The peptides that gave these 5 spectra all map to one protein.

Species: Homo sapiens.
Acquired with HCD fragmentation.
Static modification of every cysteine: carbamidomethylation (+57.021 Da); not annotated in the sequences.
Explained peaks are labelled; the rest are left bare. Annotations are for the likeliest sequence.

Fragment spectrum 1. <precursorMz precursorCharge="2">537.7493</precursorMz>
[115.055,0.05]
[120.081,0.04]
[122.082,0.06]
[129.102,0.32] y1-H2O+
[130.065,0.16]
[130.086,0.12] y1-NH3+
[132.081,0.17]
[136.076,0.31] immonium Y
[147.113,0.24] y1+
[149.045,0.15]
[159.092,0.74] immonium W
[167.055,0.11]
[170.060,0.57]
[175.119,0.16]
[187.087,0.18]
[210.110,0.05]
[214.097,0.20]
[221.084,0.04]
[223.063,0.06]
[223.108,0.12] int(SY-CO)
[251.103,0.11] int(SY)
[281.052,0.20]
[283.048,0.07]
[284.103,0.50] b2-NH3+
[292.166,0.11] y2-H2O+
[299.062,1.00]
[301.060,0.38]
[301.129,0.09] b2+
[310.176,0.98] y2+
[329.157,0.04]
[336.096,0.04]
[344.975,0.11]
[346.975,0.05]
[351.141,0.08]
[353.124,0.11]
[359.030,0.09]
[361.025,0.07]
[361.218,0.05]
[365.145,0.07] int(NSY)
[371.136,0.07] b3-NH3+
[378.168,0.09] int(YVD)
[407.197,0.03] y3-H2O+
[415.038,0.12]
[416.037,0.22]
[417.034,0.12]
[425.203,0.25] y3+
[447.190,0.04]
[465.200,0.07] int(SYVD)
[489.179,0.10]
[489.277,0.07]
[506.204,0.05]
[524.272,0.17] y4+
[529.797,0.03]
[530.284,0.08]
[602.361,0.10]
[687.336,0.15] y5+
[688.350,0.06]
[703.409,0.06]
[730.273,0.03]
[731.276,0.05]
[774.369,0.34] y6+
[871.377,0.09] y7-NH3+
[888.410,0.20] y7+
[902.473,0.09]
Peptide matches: {"WNSYVDYK": "confident, 99%"}

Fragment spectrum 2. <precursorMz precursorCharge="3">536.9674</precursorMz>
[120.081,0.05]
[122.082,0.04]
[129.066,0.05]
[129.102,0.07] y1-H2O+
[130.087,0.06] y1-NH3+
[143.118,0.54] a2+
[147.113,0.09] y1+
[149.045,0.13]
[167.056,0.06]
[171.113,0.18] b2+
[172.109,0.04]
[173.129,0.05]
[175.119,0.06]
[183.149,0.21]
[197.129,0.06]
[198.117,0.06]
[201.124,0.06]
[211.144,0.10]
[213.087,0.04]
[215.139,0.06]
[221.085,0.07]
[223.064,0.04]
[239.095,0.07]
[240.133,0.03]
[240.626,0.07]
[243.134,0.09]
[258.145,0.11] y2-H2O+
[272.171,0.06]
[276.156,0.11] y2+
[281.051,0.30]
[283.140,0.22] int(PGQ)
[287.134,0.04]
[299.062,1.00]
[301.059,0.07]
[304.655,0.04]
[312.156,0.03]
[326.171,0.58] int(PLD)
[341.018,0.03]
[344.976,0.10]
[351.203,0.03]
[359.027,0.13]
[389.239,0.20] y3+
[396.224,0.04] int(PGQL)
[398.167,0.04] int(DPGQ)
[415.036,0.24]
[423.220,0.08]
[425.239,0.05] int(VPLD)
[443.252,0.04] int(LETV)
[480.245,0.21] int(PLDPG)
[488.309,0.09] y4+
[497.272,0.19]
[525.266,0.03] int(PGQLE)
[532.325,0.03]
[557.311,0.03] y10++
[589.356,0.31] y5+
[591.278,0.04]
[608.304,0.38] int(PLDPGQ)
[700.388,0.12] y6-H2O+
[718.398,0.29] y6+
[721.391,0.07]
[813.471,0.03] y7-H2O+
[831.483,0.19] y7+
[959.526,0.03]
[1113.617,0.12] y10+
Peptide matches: {"AVPLDPGQLETVLEK": "confident, 99%"}

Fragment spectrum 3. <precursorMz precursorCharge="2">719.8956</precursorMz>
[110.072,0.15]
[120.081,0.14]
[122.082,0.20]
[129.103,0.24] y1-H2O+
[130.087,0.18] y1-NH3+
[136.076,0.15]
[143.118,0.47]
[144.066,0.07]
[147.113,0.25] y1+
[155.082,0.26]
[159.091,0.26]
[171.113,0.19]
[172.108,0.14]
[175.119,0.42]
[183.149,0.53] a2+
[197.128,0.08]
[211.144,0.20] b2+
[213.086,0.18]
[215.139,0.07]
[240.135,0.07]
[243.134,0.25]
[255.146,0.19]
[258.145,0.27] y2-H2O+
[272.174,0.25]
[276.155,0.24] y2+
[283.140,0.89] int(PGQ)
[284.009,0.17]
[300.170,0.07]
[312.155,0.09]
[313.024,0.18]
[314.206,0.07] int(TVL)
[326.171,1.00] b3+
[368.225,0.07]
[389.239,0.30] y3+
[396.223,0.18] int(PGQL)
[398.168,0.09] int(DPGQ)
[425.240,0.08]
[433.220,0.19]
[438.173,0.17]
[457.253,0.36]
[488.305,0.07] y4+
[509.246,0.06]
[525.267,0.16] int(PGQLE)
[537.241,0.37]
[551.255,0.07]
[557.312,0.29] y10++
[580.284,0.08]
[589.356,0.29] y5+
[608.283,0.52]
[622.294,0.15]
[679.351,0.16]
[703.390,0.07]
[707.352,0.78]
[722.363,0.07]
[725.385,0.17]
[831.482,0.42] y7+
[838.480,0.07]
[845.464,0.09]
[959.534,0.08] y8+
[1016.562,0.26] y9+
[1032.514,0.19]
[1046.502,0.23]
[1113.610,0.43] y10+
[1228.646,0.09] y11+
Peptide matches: {"PLDPGQLETVLEK": "confident, 99%"}

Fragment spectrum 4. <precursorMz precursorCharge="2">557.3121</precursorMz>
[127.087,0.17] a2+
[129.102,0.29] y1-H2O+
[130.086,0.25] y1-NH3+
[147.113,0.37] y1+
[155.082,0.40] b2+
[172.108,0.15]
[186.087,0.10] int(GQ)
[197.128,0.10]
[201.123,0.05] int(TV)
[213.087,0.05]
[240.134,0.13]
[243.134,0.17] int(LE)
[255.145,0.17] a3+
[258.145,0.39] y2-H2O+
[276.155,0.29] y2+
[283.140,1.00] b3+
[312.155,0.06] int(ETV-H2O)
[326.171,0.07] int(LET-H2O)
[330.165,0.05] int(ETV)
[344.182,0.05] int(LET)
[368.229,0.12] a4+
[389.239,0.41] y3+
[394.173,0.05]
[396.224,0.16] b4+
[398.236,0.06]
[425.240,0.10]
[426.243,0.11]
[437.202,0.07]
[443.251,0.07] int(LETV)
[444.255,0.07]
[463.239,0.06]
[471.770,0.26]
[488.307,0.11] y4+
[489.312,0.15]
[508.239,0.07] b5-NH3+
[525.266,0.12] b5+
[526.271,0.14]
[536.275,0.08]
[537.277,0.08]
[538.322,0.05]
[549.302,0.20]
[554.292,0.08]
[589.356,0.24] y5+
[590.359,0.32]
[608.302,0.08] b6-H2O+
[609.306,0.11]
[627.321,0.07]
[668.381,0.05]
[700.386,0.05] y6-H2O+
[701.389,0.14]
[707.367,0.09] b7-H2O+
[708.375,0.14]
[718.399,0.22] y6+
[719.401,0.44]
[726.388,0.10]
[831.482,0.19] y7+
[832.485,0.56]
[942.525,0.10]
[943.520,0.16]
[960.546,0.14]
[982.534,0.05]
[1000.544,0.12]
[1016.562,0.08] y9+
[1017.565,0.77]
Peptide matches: {"PGQLETVLEK": "confident, 99%"}

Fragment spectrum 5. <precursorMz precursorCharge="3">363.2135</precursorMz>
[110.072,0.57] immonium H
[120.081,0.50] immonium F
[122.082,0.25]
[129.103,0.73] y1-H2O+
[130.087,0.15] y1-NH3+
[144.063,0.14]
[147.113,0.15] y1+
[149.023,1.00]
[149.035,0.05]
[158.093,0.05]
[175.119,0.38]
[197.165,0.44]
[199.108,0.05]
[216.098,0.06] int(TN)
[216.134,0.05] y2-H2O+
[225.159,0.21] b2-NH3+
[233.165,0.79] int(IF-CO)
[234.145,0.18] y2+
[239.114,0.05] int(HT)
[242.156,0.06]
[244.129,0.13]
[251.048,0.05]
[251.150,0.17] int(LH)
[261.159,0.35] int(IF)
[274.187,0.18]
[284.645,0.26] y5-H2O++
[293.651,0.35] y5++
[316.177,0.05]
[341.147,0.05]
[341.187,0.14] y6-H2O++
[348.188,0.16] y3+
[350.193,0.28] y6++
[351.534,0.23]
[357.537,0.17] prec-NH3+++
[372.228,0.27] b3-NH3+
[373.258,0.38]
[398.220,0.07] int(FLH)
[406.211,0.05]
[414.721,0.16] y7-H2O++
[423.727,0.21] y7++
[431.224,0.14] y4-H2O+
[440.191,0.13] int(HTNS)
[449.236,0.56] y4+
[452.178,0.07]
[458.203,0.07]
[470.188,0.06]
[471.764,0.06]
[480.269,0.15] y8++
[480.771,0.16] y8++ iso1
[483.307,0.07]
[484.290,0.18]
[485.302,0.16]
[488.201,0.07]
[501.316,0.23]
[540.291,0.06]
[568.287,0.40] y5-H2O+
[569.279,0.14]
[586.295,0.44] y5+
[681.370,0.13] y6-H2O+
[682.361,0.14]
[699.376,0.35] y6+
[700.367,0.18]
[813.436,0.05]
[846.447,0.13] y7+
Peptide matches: {"KIFLHTNSK": "confident, 99%"}

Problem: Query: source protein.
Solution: Sorting nexin-11 (SNX11, Q9Y5W9).

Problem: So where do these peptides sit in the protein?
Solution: WNSYVDYK (32-39), KIFLHTNSK (39-47), AVPLDPGQLETVLEK (256-270), PLDPGQLETVLEK (258-270), PGQLETVLEK (261-270).

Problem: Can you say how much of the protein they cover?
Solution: Together they cover 31 out of 270 residues (11%).